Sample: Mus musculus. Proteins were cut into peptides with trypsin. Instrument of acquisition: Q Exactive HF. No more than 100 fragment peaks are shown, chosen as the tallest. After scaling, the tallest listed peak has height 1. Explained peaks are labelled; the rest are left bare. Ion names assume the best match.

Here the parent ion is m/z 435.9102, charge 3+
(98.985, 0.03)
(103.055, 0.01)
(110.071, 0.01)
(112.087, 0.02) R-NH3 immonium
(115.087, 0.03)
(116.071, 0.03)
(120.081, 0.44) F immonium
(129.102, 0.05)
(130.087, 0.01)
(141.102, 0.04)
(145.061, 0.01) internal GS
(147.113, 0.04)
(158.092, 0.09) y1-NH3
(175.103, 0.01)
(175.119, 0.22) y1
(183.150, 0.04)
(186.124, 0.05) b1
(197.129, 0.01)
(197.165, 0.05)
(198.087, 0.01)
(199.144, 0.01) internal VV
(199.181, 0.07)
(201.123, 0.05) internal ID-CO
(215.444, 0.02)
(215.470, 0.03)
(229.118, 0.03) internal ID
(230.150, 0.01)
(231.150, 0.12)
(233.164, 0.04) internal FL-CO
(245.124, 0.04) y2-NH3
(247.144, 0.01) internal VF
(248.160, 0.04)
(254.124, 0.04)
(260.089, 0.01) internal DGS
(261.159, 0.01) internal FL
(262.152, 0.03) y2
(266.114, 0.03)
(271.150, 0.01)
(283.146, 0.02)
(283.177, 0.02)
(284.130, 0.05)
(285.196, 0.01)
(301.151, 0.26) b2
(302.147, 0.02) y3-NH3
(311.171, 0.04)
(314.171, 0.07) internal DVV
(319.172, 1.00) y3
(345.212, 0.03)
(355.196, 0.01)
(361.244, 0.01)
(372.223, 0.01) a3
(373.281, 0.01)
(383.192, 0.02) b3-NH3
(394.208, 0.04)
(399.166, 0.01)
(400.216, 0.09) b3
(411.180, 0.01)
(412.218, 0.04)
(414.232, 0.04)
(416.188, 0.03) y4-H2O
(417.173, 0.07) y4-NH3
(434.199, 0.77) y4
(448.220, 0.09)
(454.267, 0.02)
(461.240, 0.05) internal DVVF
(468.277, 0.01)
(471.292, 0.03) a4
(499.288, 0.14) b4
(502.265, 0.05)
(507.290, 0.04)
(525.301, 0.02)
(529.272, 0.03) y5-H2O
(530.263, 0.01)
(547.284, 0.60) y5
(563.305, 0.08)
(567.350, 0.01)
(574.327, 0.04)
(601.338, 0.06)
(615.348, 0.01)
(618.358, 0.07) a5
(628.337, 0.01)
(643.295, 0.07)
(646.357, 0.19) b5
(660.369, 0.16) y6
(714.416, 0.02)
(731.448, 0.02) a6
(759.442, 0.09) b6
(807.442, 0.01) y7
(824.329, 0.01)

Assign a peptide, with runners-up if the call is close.
(cam)-KDVVFLIDGSR
How sure: 85%

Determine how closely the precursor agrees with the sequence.
Calculated m/z 435.9102 implies an error of -0.1 ppm.

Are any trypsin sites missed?
Count: 1. Location: after K1.

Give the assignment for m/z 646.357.
The ion at m/z 646.357 is b5, corresponding to the first 5 residues (KDVVF), charge 1+.

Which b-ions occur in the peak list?
b1, b2, b3, b4, b5 and b6.